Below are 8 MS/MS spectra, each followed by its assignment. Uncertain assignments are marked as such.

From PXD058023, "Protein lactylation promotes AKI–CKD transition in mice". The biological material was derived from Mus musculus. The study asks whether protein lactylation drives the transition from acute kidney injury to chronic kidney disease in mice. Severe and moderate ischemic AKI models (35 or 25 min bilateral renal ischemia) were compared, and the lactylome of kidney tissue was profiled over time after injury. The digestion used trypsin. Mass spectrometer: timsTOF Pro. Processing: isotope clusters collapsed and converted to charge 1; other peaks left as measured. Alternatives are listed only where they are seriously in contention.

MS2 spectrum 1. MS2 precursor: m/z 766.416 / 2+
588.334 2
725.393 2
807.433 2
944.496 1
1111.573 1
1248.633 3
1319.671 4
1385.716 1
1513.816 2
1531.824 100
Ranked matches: {"VIAHGK[hydroxyisobutyryl]DHPTAATK": 0.35, "another sequence or form": 0.65}
Peak identities: [(588.334, "y6"), (725.393, "y7"), (807.433, "b7"), (944.496, "b8"), (1111.573, "y10"), (1248.633, "y11"), (1319.671, "y12"), (1385.716, "b13"), (1531.824, "parent")]

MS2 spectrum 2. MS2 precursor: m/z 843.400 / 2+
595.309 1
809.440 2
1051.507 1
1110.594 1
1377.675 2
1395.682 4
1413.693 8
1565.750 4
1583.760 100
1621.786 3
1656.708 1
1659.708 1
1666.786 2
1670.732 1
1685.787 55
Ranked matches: {"MVK[Lactyl]GM[Oxidation]GGAMDLVSSSK": 0.20, "M[Oxidation]VK[Lactyl]GMGGAMDLVSSSK": 0.15, "another sequence or form": 0.65}
Positional isomers that this scan does not fully resolve.
Peak identities, assuming the first: [(1051.507, "y11"), (1685.787, "parent")]

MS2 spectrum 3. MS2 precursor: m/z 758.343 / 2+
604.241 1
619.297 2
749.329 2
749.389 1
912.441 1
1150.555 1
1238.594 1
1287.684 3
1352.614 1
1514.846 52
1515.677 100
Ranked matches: {"YDSTHYK[Carboxymethyl]ETWK": 0.35, "another sequence or form": 0.65}
Peak identities: [(604.241, "b5"), (619.297, "y9^2+"), (749.329, "parent-H2O^2+"), (749.389, "y5"), (912.441, "y6"), (1150.555, "y8"), (1352.614, "y10"), (1515.677, "parent")]

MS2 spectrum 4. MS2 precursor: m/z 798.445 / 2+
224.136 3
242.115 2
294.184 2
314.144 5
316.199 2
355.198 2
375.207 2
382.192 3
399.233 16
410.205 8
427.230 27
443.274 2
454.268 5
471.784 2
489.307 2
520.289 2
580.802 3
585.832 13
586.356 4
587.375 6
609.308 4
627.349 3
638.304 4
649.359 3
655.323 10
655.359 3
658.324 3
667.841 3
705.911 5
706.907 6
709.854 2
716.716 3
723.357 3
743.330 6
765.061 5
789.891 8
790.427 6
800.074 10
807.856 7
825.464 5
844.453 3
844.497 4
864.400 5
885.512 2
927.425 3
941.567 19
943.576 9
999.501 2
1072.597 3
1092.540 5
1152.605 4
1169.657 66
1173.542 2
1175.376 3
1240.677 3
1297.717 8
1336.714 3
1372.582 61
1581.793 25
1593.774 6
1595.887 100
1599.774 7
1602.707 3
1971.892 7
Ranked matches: {"GQIGAPMPGK[Lactyl]VIDIK": 0.65, "GQIGAPMPGKVIDIK[Lactyl]": 0.05, "another sequence or form": 0.30}
Positional isomers that this scan does not fully resolve.
Peak identities, assuming the first: [(355.198, "int. PGK[Lactyl]"), (399.233, "a5"), (410.205, "b5-NH3"), (427.230, "b5"), (454.268, "int. PGK[Lactyl]V"), (587.375, "y5"), (638.304, "b7-NH3"), (649.359, "y12^2+"), (655.323, "b7"), (705.911, "y13^2+"), (844.497, "y7"), (941.567, "y8"), (1072.597, "y9"), (1169.657, "y10"), (1240.677, "y11"), (1297.717, "y12"), (1336.714, "b13"), (1595.887, "parent")]

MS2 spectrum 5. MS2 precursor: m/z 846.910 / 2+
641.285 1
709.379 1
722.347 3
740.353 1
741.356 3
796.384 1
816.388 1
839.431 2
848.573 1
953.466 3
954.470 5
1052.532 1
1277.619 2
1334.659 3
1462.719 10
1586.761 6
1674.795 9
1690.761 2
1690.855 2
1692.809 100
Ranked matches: {"TEQGPQVDETQFK[Carboxymethyl]K": 0.65, "TEQGPQVDETQFKK[Carboxymethyl]": 0.05, "another sequence or form": 0.30}
Positional isomers that this scan does not fully resolve.
Peak identities, assuming the first: [(641.285, "b6"), (709.379, "y5"), (722.347, "b7-H2O"), (740.353, "b7"), (796.384, "y13^2+"), (953.466, "y7"), (1052.532, "y8"), (1277.619, "y10"), (1334.659, "y11"), (1462.719, "y12"), (1692.809, "parent")]

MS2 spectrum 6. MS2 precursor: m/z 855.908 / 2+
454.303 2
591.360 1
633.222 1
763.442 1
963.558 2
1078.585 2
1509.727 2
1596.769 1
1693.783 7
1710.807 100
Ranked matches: {"NSC[Carbamidomethyl]AAEDK[Lactyl]ATHPLPK": 0.40, "another sequence or form": 0.60}
Peak identities: [(454.303, "y4"), (591.360, "y5"), (633.222, "b6"), (763.442, "y7"), (963.558, "y8"), (1078.585, "y9"), (1509.727, "y13"), (1596.769, "y14"), (1710.807, "parent")]

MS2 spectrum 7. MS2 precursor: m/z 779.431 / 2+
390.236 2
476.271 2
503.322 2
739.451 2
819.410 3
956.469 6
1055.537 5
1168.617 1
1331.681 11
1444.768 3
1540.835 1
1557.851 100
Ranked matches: {"IIYIVHDEVK[hydroxyisobutyryl]DK": 0.85, "another sequence or form": 0.15}
Theoretical neutral mass: 1556.8450 Da
Peak identities: [(390.236, "b3"), (476.271, "y3"), (503.322, "b4"), (739.451, "b6"), (819.410, "y6"), (956.469, "y7"), (1055.537, "y8"), (1168.617, "y9"), (1331.681, "y10"), (1444.768, "y11"), (1557.851, "parent")]

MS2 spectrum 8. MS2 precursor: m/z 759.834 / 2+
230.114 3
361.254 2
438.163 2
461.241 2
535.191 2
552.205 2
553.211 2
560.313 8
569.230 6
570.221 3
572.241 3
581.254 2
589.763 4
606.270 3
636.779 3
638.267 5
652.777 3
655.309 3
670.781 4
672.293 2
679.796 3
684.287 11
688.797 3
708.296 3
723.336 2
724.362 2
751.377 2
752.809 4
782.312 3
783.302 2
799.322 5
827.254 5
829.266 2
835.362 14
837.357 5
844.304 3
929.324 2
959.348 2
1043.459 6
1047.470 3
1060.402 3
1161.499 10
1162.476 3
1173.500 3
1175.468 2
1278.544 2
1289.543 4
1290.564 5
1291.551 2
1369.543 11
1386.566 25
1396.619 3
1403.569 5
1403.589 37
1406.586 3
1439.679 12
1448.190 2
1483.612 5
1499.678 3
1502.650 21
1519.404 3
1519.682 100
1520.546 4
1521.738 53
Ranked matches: {"VM[Oxidation]IK[Lactyl]C[Carbamidomethyl]DPNDQNP": 0.85, "another sequence or form": 0.15}
Theoretical neutral mass: 1517.6490 Da
Peak identities: [(230.114, "y2"), (461.241, "int. M[Oxidation]IK[Lactyl]"), (560.313, "b4"), (569.230, "y5-H2O"), (570.221, "y5-NH3"), (572.241, "b9-H2O^2+"), (581.254, "b9^2+"), (636.779, "y10^2+"), (684.287, "y6"), (799.322, "y7"), (835.362, "b6"), (959.348, "y8"), (1161.499, "b9"), (1289.543, "b10"), (1386.566, "b11-NH3"), (1403.589, "b11")]